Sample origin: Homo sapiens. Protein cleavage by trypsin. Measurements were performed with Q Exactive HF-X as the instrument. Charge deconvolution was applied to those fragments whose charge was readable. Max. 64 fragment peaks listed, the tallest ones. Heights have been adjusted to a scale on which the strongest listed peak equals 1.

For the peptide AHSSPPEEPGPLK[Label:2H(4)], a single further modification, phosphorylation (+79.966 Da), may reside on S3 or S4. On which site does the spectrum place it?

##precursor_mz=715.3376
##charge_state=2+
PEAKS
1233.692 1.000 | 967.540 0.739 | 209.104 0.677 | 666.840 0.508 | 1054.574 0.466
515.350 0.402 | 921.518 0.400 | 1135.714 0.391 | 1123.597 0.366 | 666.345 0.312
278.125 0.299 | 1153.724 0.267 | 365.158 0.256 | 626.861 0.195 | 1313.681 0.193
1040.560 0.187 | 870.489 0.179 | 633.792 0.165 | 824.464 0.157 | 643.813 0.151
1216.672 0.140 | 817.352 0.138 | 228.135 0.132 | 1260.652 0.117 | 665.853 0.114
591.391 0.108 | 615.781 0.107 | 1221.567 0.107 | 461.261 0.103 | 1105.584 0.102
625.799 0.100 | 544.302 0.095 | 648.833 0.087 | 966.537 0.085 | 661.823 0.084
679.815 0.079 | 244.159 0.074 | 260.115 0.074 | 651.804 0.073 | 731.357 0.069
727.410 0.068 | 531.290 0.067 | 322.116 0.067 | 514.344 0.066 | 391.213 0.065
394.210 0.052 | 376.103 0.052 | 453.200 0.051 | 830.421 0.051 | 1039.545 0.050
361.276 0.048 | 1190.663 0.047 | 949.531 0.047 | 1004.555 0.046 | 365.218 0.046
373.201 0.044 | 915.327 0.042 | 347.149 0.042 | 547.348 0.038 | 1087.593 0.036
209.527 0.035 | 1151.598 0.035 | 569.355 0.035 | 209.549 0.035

A fit to b3 at 376.103 and y10 at 1054.574 is obtained with S3 and not with S4. AHS[Phospho]SPPEEPGPLK[Label:2H(4)], modified at S3.

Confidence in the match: very likely
Not ruled out: AHSS[Phospho]PPEEPGPLK[Label:2H(4)], long shot
Fragment matches, assuming the first:
ion	m/z
y9	967.54
b2	209.10
precursor-H3PO4++ isotope	666.84
y10	1054.57
y5	515.35
y11-H3PO4	1123.60
precursor-H3PO4++	666.35
b3-H3PO4	278.13
b4-H3PO4	365.16
y8	870.49
b8-H3PO4	817.35
y12-H3PO4	1260.65
y11	1221.57
y12++	679.82
b3	376.10
PPEE internal	453.20
y3	361.28
y9-H2O	949.53
PGPL internal	365.22
b8	915.33